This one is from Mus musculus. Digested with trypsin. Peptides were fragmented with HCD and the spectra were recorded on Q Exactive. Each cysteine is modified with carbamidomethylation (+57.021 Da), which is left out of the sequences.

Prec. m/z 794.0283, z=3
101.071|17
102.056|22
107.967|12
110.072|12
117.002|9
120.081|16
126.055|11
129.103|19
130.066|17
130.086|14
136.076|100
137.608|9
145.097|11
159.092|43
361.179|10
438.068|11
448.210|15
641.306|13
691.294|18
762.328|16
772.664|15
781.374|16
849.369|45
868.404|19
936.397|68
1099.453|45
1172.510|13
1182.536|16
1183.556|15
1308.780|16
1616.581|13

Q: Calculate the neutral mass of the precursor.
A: Subtract 1.00728 from the m/z and multiply the result by 3: 2379.063 Da.

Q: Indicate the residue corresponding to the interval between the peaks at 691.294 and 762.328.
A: The separation is 71.034, consistent with alanine (A) at residue mass 71.037.

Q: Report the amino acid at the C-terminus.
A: R = arginine.

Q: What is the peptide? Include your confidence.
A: LPTNPEESWQVYSSAQDSEGR
Confidence: 99%

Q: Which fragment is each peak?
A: 101.071 = immonium Q, 102.056 = immonium E, 136.076 = immonium Y, 159.092 = immonium W, 361.179 = y3+, 448.210 = y4+, 691.294 = y6+, 762.328 = y7+, 781.374 = b7+, 849.369 = y8+, 868.404 = b8+, 936.397 = y9+, 1099.453 = y10+, 1182.536 = b10+

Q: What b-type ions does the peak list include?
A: b7, b8 and b10.